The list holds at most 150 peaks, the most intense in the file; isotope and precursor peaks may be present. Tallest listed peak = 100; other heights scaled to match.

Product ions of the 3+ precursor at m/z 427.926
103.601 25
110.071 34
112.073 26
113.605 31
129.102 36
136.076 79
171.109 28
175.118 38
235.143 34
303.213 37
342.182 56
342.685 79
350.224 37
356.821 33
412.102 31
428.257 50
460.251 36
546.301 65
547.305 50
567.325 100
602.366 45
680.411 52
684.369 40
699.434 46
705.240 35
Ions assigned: 175.118 [y1 +R], 303.213 [y2 +K], 602.366 [y5 +ALD], 567.325 [b5], 680.411 [b6 +L]
Hits:
1. LREPALALDKR | good
Theoretical neutral mass: 1280.7565 Da
Share of listed intensity explained: 24%
Bonds covered: 4 of 10
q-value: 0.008
Protein match: Uroporphyrinogen decarboxylase (URO-D) domain-containing protein (CPZ25_019185, A0A4P9CCD5)
Organism: Eubacterium maltosivorans
Order taken from the database: L1-A5, A7-D9

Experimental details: Sample species: Eubacterium maltosivorans. Recorded for this sample: material: cells; medium: basal medium with 2.5 g/L peptone and 2.5 g/L yeast extract; time: late exponential phase. Digestion of the proteins employed trypsin. How were the spectra acquired? On Orbitrap Exploris 480, using HCD.